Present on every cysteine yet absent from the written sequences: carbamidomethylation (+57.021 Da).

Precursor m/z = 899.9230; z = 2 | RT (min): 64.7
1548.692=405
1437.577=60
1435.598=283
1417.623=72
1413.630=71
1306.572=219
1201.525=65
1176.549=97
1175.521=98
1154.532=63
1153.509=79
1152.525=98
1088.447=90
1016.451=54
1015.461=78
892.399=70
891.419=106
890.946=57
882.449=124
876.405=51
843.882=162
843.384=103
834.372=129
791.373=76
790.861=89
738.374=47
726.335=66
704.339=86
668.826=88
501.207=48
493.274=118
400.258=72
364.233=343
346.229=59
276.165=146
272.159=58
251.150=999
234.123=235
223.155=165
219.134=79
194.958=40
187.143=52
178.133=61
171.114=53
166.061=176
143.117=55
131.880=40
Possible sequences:
1. LHLEMNANRQEDESI (0.99)
Molecular formula: C73H119N23O28S; Taxon: Bacillus atrophaeus; Order not fixed by the main ion series: A7-N8, R9-E11
Peak assignments:
251.15 → b2
1548.69 → y13
364.23 → b3
1435.60 → y12
1306.57 → y11
223.16 → a2
843.88 → y14^2+i
834.37 → b14^2
493.27 → b4
891.42 → parent-NH3^2
843.38 → y14^2
1175.52 → y10
790.86 → b13^2
668.83 → b11^2
219.13 → y2
791.37 → b7-H2O
1417.62 → y12-H2O
726.34 → b12^2
346.23 → b3-H2O
876.41 → y7
738.37 → b6

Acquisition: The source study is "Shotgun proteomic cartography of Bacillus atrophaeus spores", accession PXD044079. Material from Bacillus atrophaeus ATCC 9372 was analysed. Sample details: strain: ATCC 9372; material: spores; extract: SDS-PAGE single band, trypsin digest. Digestion enzyme: trypsin. MS instrument: Q Exactive HF.